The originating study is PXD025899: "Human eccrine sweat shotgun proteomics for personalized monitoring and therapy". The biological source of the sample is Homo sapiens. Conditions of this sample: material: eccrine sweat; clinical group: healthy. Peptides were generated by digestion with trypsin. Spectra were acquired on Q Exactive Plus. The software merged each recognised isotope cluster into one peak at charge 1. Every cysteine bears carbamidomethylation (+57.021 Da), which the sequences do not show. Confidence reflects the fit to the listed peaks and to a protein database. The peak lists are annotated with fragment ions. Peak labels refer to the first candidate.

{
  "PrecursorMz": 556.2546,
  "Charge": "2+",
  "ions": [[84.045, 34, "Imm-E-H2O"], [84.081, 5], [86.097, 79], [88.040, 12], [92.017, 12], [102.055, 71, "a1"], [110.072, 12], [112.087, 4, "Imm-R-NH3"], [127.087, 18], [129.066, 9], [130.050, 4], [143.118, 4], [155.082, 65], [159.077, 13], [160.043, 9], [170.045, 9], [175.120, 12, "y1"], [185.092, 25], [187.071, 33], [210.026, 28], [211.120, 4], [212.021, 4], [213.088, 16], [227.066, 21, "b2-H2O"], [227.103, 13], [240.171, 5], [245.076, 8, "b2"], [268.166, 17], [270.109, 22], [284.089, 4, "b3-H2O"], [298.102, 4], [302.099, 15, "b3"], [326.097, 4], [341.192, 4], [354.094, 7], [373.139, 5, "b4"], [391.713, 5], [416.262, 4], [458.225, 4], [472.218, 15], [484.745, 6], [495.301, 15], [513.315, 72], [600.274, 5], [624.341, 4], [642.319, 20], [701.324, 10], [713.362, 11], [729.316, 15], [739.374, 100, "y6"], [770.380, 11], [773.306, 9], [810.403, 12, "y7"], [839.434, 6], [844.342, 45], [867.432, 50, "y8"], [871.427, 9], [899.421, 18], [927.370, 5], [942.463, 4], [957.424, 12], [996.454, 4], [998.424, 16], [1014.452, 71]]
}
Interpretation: EN[Deamidated]GAQSSYVR
Match confidence: 0.45
Runners-up: other 0.55
Measured neutral mass: 1110.495 Da